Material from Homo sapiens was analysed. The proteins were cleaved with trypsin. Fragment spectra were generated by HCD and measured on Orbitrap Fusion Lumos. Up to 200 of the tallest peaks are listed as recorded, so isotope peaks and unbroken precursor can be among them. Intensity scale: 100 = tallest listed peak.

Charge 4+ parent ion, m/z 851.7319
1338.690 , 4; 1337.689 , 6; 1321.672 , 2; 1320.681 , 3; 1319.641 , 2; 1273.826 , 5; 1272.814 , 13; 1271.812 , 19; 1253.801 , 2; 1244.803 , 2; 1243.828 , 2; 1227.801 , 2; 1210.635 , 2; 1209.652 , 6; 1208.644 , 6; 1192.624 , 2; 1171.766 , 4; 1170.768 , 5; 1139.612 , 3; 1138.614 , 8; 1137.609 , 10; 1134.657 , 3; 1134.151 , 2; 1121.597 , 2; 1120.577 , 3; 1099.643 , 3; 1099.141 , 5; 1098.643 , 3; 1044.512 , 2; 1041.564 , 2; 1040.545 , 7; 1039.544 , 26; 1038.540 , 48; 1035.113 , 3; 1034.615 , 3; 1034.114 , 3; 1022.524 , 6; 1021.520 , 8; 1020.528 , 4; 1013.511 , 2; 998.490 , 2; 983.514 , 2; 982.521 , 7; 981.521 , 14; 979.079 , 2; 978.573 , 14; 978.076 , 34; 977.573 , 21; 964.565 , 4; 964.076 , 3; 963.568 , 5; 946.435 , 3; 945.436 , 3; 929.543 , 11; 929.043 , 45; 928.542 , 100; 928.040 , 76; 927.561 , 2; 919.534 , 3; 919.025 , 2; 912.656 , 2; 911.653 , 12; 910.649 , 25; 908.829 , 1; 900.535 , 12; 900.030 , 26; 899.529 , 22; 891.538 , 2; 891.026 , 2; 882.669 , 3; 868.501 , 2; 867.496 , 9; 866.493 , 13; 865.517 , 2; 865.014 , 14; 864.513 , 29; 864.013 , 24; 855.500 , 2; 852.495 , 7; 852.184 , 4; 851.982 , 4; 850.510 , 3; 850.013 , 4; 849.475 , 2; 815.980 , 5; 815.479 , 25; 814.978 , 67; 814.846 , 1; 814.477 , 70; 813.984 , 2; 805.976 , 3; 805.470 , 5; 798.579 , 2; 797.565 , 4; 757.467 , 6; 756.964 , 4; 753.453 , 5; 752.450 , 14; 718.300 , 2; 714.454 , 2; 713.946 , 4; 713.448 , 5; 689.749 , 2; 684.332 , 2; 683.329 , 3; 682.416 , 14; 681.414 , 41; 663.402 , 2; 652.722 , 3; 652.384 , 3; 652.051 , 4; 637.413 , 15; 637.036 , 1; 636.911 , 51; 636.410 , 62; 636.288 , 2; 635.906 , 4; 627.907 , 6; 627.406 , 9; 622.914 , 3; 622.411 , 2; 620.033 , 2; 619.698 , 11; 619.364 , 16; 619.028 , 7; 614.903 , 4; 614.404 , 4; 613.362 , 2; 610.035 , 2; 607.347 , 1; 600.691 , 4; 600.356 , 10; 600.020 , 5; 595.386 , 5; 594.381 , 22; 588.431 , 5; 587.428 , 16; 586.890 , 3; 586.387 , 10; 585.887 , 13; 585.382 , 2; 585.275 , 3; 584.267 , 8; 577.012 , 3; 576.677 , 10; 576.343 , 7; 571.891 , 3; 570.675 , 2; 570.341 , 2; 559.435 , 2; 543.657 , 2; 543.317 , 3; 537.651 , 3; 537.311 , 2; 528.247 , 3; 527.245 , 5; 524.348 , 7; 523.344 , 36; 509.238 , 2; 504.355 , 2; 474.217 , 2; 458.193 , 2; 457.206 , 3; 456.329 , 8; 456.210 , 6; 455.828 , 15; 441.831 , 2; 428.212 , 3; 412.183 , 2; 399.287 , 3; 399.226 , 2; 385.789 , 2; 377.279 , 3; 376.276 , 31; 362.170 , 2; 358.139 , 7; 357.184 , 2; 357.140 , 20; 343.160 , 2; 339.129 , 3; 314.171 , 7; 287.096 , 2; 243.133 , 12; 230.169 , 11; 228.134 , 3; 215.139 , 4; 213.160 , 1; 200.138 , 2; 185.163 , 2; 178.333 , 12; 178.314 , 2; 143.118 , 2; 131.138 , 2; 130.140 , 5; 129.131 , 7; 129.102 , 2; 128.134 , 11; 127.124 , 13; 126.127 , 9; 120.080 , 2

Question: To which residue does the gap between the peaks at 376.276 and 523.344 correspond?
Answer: Taking the difference yields 147.068, in agreement with phenylalanine (F), residue mass 147.068.

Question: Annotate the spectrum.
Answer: y1 = 376.276, y2 = 523.344, y3 = 594.381, y4 = 681.414, y5 = 752.450, y6 = 866.493, y7 = 981.521, y8 = 1038.540, y9 = 1137.609, y10 = 1208.644, y11 = 1337.689, b1 = 587.428, b3 = 797.565, b3(2+) = 399.287, b4 = 910.649, b4(2+) = 455.828, b5(2+) = 504.355, b6 = 1170.768, b6(2+) = 585.887, b7 = 1271.812, b7(2+) = 636.410, b9(2+) = 713.448, b10(2+) = 756.964, b11(2+) = 814.477, b12(2+) = 864.013, b13(2+) = 899.529, b14(2+) = 928.040, b15(2+) = 977.573, b16(2+) = 1034.114, b17(2+) = 1098.643, b18(2+) = 1134.151, y4-H2O = 663.402, y6-NH3 = 849.475, y8-H2O = 1020.528, y8-NH3 = 1021.520, y9-NH3 = 1120.577, b7-H2O = 1253.801, b7-H2O(2+) = 627.406, b11-H2O(2+) = 805.470, b12-NH3(2+) = 855.500, b14-NH3(2+) = 919.534, a1 = 559.435, VI-CO internal = 185.163, VI internal = 213.160, IE-CO internal = 215.139, VAG internal = 228.134, IE internal = 243.133, GDN internal = 287.096, IEA internal = 314.171, TPGS internal = 343.160, PGSD internal = 357.140, PYT internal = 362.170, GVIE internal = 399.226, PGSDV internal = 456.210, PGSDVA internal = 527.245, imm(F) = 120.080, whole tag = 230.169, tag reporter = 126.127, tag reporter = 127.124, tag reporter = 128.134, tag reporter = 129.131, tag reporter = 130.140, tag reporter = 131.138, y1 iso1 = 377.279, b4(2+) iso1 = 456.329, y2 iso1 = 524.348, PGSDVA internal iso1 = 528.247, b6(2+) iso1 = 586.387, b6(2+) iso2 = 586.890, b1 iso1 = 588.431, y3 iso1 = 595.386, b7-H2O(2+) iso1 = 627.907, b7(2+) iso1 = 636.911, b7(2+) iso2 = 637.413, y4 iso1 = 682.416, b9(2+) iso1 = 713.946, y5 iso1 = 753.453, b10(2+) iso1 = 757.467, b11-H2O(2+) iso1 = 805.976, b11(2+) iso1 = 814.978, b11(2+) iso2 = 815.479, b11(2+) iso3 = 815.980, b12(2+) iso1 = 864.513, b12(2+) iso2 = 865.014, b12(2+) iso3 = 865.517, y6 iso1 = 867.496, y6 iso2 = 868.501, b13(2+) iso1 = 900.030, b13(2+) iso2 = 900.535, b4 iso1 = 911.653, b4 iso2 = 912.656, b14(2+) iso1 = 928.542, b14(2+) iso2 = 929.043, b14(2+) iso3 = 929.543, b15(2+) iso1 = 978.076, b15(2+) iso2 = 978.573, b15(2+) iso3 = 979.079, y7 iso1 = 982.521, y8-NH3 iso1 = 1022.524, b16(2+) iso1 = 1034.615, b16(2+) iso2 = 1035.113, y8 iso1 = 1039.544, y8 iso2 = 1040.545, b17(2+) iso1 = 1099.141, b17(2+) iso2 = 1099.643, b18(2+) iso1 = 1134.657, y9 iso1 = 1138.614, y9 iso2 = 1139.612, b6 iso1 = 1171.766, y10 iso1 = 1209.652, b7 iso1 = 1272.814, b7 iso2 = 1273.826, y11 iso1 = 1338.690

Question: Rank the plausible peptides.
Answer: [TMT6plex]-K[TMT6plex]PLLPYTPGSDVAGVIEAVGDNASAFK[TMT6plex]
Estimated probability: 99%

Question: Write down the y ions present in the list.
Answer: y1, y2, y3, y4, y5, y6, y7, y8, y9, y10 and y11.

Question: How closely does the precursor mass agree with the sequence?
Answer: We calculate m/z 851.7325, so the error is -0.7 ppm.

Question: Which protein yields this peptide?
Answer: Quinone oxidoreductase (CRYZ, Q08257), residues 62 to 88.

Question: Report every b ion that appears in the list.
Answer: b1, b3, b4, b5, b6, b7, b9, b10, b11, b12, b13, b14, b15, b16, b17 and b18.